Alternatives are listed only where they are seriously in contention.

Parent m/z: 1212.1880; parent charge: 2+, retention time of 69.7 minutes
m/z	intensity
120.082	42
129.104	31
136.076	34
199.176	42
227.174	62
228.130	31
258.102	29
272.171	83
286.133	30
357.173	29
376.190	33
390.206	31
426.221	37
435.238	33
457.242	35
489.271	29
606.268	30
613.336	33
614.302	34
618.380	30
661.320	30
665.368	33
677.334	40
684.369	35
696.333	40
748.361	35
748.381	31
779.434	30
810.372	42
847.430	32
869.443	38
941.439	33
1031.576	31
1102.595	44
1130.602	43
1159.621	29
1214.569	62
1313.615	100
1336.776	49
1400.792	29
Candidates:
- ILVQQTLNILQQLAVAM(+15.99)GANIR, 90%
Modifications: oxidation on M17; Elemental formula: C106H187N31O31S; Monoisotopic mass: 2422.3730 Da; Bond coverage: 7 of 21; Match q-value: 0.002; Protein match: Cytoskeleton-associated protein 5 (Ckap5, A2AGT5); Protein positions: 915-936; Measured neutral mass: 2422.361 Da; Residues whose order the peaks leave open: V3-I9, L10-Q11, L13-A14, M17-R22
Labelled peaks: y6 = 677.334; y7 = 748.381; y8 = 847.430; y10 = 1031.576; y11 = 1159.621; y13 = 1400.792; b2 = 227.174; y6-CH4SO = 613.336

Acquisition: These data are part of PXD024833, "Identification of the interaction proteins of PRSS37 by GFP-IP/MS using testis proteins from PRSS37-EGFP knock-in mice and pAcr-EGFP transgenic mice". In terms of species, the sample is from Mus musculus. Recorded for this sample: material: testis; genotype: PRSS37-EGFP knock-in heterozygous; extract: anti-GFP immunoprecipitation. Proteolysis was carried out with trypsin. Run on TripleTOF 5600.